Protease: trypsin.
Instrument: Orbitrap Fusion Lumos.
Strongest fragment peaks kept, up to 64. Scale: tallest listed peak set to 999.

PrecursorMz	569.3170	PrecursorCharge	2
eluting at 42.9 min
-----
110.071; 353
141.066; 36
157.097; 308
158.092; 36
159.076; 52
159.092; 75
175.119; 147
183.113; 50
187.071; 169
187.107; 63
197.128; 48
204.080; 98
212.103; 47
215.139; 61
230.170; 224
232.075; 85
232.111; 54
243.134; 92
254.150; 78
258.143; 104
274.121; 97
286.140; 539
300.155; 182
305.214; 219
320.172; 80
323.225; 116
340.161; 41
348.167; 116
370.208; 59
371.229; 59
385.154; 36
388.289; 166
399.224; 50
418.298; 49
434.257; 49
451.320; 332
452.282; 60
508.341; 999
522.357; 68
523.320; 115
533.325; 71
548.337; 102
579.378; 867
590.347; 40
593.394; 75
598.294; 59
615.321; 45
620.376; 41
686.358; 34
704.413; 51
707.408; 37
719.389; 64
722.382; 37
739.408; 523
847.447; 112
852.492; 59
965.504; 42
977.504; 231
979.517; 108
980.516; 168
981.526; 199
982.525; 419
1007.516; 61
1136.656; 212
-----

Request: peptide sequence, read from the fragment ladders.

The precursor, m/z 569.3170 with charge state 2+, has neutral mass 1136.619 Da.

y series (read from the C-terminus; start 19.018, water plus a proton):
y1 451.320: +432.302 = K(+304.21)
y2 508.341: +57.021 = G
y3 579.378: +71.037 = A
y4 739.408: +160.030 = C(+57.02)
y5 852.492: +113.084 = L/I
y6 981.526: +129.034 = E
MH+ exceeds the last y ion by 156.10, corresponding to tentatively R, or G + V, order unknown

From a start of one proton (1.007), the b ions read from the N-terminal end:
b ion 157.097: +156.090 = tentatively R, or G + V, order unknown
b ion 286.140: +129.043 = E
b ion 399.224: +113.084 = L/I

Reading, N- to C-terminus: [156.090 Da]ELC(cam)AGK(tmtpro) (unresolved stretches are given as masses). Leu and Ile weigh the same, so both are written L.

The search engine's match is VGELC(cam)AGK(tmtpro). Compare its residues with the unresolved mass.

Gap 156.090 -> VG (156.090)
Whole peptide: calculated 1136.618 Da, measured 1136.619.

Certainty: 99%
Fragment assignments:
- 508.34: y2
- 579.38: y3
- 286.14: b3
- 739.41: y4
- 451.32: y1
- 157.10: b2
- 305.21: intact tag
- 981.53: y6
- 300.16: internal GEL
- 187.07: internal GE
- 258.14: a3
- 204.08: internal C(cam)A-CO
- 274.12: internal LC(cam)
- 243.13: internal EL
- 232.08: internal C(cam)A
- 215.14: internal EL-CO
- 371.23: a4
- 852.49: y5
- 370.21: y4²⁺
- 159.08: internal GE-CO
- 399.22: b4
- 722.38: y4-NH3